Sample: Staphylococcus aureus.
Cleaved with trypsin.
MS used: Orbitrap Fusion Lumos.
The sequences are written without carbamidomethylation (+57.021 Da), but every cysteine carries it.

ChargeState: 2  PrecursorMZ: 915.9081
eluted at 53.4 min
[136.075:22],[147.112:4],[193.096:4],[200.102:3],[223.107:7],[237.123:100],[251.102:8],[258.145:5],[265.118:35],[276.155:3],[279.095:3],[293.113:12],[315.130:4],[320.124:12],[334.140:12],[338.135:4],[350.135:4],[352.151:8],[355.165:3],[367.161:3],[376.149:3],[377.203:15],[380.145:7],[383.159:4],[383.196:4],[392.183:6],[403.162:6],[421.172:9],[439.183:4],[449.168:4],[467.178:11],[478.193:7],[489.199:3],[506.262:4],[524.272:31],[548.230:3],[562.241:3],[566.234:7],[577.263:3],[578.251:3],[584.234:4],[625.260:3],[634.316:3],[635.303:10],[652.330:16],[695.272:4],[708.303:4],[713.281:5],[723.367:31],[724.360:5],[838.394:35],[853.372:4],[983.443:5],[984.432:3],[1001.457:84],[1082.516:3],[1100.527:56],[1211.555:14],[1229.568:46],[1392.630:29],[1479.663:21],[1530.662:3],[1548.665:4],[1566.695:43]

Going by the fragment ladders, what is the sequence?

The precursor ion at m/z 915.9081 carries charge 2+, so its neutral mass is 1829.802 Da.

y series, read from the C-terminus, beginning at water plus a proton (19.018):
y1 147.112: +128.094 = K
y2 276.155: +129.043 = E
y3 377.203: +101.048 = T
y4 524.272: +147.069 = F
y5 652.330: +128.058 = Q
y6 723.367: +71.037 = A
y7 838.394: +115.027 = D
y8 1001.457: +163.063 = Y
y9 1100.527: +99.070 = V
y10 1229.568: +129.041 = E
y11 1392.630: +163.062 = Y
y12 1479.663: +87.033 = S
y13 1566.695: +87.032 = S
Between the last y ion and the whole peptide (MH+): 264.11 = a gap (could be T + Y, in either order)

The b ions, taken from the N-terminus, build up from a proton (1.007):
b2 265.118: +264.111 = a gap (could be T + Y, in either order)
b3 352.151: +87.033 = S
b4 439.183: +87.032 = S

Putting the steps together: (264.111 Da)SSYEVYDAQFTEK. This is not a full sequence.

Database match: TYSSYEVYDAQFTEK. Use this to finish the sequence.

Gap 264.111 -> TY (264.111)
Its calculated mass is 1829.800 Da, and the precursor gives 1829.802.

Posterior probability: 99%
Assigned peaks: 136.075 [Imm-Y] | 147.112 [y1] | 200.102 [int(AQ)] | 223.107 [int(YS-CO)] | 237.123 [a2] | 251.102 [int(YS)] | 258.145 [y2-H2O] | 265.118 [b2] | 276.155 [y2] | 279.095 [int(YD)] | 293.113 [int(YE)] | 315.130 [int(DAQ)] | 320.124 [int(YSS-H2O)] | 334.140 [b3-H2O] | 338.135 [int(YSS)] | 350.135 [int(YDA)] | 352.151 [b3] | 377.203 [y3] | 380.145 [int(SYE)] | 392.183 [int(YEV)] | 421.172 [b4-H2O] | 439.183 [b4] | 467.178 [int(SSYE)] | 478.193 [int(YDAQ)] | 506.262 [y4-H2O] | 524.272 [y4] | 584.234 [b5-H2O] | 634.316 [y5-H2O] | 635.303 [y5-NH3] | 652.330 [y5] | 713.281 [b6-H2O] | 723.367 [y6] | 838.394 [y7] | 983.443 [y8-H2O] | 984.432 [y8-NH3] | 1001.457 [y8] | 1082.516 [y9-H2O] | 1100.527 [y9] | 1211.555 [y10-H2O] | 1229.568 [y10] | 1392.630 [y11] | 1479.663 [y12] | 1566.695 [y13]